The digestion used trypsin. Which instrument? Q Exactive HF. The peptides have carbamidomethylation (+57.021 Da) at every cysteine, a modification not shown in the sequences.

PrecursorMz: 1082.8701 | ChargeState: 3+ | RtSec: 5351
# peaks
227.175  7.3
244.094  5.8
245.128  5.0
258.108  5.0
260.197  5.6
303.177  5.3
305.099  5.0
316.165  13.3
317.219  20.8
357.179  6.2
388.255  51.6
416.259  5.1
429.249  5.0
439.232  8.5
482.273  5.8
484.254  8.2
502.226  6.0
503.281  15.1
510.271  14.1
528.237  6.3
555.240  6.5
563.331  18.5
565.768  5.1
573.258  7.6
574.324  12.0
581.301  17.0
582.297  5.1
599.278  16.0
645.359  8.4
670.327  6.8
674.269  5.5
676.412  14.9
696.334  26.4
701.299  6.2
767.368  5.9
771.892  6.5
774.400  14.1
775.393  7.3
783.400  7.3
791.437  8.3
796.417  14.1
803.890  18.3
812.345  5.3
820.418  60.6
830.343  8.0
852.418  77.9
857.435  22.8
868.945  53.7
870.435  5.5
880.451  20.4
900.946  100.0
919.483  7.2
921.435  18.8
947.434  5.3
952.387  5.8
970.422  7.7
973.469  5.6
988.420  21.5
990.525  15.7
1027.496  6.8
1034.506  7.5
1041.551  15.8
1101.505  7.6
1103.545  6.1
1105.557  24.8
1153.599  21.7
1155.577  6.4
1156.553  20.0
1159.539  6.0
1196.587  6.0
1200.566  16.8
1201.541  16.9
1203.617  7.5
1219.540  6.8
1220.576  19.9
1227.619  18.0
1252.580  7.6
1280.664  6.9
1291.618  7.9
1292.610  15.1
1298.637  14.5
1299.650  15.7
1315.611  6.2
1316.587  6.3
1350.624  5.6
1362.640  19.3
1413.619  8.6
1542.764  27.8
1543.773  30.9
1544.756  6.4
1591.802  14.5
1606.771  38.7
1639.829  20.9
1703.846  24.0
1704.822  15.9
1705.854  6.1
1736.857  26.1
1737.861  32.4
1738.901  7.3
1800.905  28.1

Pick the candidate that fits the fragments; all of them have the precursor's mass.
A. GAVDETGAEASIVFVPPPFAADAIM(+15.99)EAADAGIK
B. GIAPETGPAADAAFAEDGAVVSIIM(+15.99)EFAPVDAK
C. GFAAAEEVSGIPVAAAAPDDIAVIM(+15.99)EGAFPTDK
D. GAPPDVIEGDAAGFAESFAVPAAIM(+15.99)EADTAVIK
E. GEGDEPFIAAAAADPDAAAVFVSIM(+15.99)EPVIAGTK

Answer: A

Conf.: very high
Peak labels: {"y2": 260.20, "y3": 317.22, "y4": 388.26, "y5": 503.28, "y6": 574.32, "y7": 645.36, "y8": 774.40, "y9": 921.44, "y10": 1034.51, "y11": 1105.56, "y12": 1220.58, "y13": 1291.62, "y14": 1362.64, "y16": 1606.77, "y16^2": 803.89, "y17": 1703.85, "y17^2": 852.42, "y18": 1800.91, "y18^2": 900.95, "b6": 573.26, "b8": 701.30, "b9": 830.34, "b11": 988.42, "b12": 1101.51, "b13": 1200.57, "b16": 1543.77, "b18": 1737.86, "y9-CH4SO": 857.44, "y11-CH4SO": 1041.55, "y13-CH4SO": 1227.62, "y16-CH4SO^2": 771.89, "y17-CH4SO": 1639.83, "y17-CH4SO^2": 820.42, "y18-CH4SO^2": 868.95, "b6-H2O": 555.24, "b9-H2O": 812.35, "b11-H2O": 970.42, "int(DAG)": 244.09, "int(PF)": 245.13, "int(GAE)": 258.11, "int(PFA)": 316.17, "int(DAGI)": 357.18, "int(PPPF)": 439.23, "int(PPFAA)": 484.25, "int(PFAAD)": 502.23, "int(PPPFA)": 510.27, "int(PPFAAD)": 599.28}